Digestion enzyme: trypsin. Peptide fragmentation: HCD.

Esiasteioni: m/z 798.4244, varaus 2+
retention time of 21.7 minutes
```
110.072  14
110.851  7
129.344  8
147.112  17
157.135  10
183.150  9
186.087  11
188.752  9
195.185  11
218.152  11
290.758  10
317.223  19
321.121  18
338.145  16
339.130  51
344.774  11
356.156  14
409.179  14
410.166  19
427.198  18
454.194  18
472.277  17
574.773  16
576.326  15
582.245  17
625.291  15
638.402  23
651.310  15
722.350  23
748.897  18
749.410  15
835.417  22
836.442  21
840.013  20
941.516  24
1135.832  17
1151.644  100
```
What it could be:
1) QGTSAPLTSDHAIVAK (high, 90%)
Modifications: none; Calculated monoisotopic mass: 1594.8315 Da; Precursor mass error: +1.7 ppm; Cleavages seen: 7 of 15; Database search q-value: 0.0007; Observed mass: 1594.834 Da
Annotated peaks: imm H = 110.072, y1 = 147.112, b2 = 186.087, y2 = 218.152, y3 = 317.223, b4-H2O = 356.156, b5-H2O = 427.198, b12-H2O++ = 574.773, y11++ = 576.326, y6 = 638.402, internal PLTSDH = 651.310, y9 = 941.516, y11 = 1151.644